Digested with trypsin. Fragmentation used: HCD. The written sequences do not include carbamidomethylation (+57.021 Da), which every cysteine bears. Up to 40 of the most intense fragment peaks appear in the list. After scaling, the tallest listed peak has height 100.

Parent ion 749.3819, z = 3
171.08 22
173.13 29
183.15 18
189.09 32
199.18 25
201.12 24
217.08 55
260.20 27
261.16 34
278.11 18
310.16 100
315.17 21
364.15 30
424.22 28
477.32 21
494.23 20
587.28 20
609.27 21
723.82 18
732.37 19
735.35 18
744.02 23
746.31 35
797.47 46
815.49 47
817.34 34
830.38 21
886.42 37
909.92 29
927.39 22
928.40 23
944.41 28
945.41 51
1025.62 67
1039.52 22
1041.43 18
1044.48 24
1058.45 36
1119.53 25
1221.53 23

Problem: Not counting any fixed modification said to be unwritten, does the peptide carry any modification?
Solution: No reportable modification.

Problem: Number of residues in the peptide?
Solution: Number of residues: 19.

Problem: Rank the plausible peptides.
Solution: ILLHPGPSPLYNNNEYYNK (confidence 99%)

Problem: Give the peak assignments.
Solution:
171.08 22 none
173.13 29 none
183.15 18 none
189.09 32 none
199.18 25 a2
201.12 24 none
217.08 55 none
260.20 27 none
261.16 34 y2
278.11 18 int(YN)
310.16 100 none
315.17 21 none
364.15 30 none
424.22 28 y3
477.32 21 b4
494.23 20 none
587.28 20 y4
609.27 21 none
723.82 18 none
732.37 19 none
735.35 18 none
744.02 23 none
746.31 35 none
797.47 46 b8-H2O
815.49 47 b8
817.34 34 none
830.38 21 y6
886.42 37 none
909.92 29 none
927.39 22 y7-NH3
928.40 23 y7-NH3+i
944.41 28 y7
945.41 51 none
1025.62 67 b10
1039.52 22 none
1041.43 18 y8-NH3
1044.48 24 none
1058.45 36 y8
1119.53 25 none
1221.53 23 y9